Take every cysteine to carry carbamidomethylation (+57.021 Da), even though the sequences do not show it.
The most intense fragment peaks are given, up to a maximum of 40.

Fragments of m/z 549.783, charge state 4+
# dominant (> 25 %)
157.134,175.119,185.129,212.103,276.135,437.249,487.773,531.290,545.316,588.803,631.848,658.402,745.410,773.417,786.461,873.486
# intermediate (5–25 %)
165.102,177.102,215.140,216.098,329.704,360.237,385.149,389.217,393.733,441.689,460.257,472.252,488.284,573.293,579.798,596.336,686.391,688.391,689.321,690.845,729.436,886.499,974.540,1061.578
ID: AIFQLENGFDSTSGALGQGKR [very high]
PTMs: none | Chemical formula: C95H150N28O32 | Monoisotopic mass: 2195.0971 Da | Explained intensity: 70% | Protein: Porin (JAO13_04185, A0A8I1AM16) | Order not shown by the fragments: A1-I2, F3-Q4, L5-N7, G8-F9, G17-Q18, G19-K20
Annotated peaks:
157.134 a2
175.119 y1
185.129 b2
216.098 internal SGA
276.135 internal FQ
329.704 y6^2
360.237 y3
389.217 internal IFQ
393.733 y8^2
437.249 y9^2
460.257 b4
487.773 y10^2
531.290 y11^2
545.316 y5
579.798 y12-H2O^2
588.803 y12^2
658.402 y6
690.845 y14^2
729.436 y7
786.461 y8
873.486 y9
974.540 y10
1061.578 y11

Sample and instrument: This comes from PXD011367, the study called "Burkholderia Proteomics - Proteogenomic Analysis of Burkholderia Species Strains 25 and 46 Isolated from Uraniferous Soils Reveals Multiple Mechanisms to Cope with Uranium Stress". The sample material stems from Burkholderia sp. H5.7(2011). Conditions of this sample: strain: SRS-46; genome: SAMN08567954; material: cells; treatment: untreated (no uranium); dose: 0 µM uranium; time: 1 day; medium: 4 M medium with 0.04% yeast extract. Enzyme used for proteolysis: trypsin. Spectra from Q Exactive.